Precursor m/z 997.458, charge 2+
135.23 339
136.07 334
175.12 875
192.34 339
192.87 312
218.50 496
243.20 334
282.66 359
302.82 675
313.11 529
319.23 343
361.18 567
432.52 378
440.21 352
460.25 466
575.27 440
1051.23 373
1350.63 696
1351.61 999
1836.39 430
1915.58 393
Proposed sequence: ENSEALGNFSEQLDVEGR
Match confidence: very likely, 90%
Modifications: none | Molecular formula: C82H128N24O34 | Theoretical neutral mass: 1992.9025 Da | Share of listed intensity explained: 31% | Bonds covered: 4 of 17 | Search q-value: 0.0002 | Order taken from the database: E1-L6, G7-D14, E16-G17
Assignments:
175.12: y1
361.18: y3
460.25: y4
1350.63: y12
313.11: b3-H2O

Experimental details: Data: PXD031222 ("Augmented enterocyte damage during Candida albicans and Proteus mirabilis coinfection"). Species in the dataset: Candida albicans and Proteus mirabilis HI4320. The sample: strain: HI4320; medium: KBM cell culture medium; treatment: none (unconditioned medium); time: 5 h. The peptides result from digestion with trypsin. The instrument was Q Exactive HF.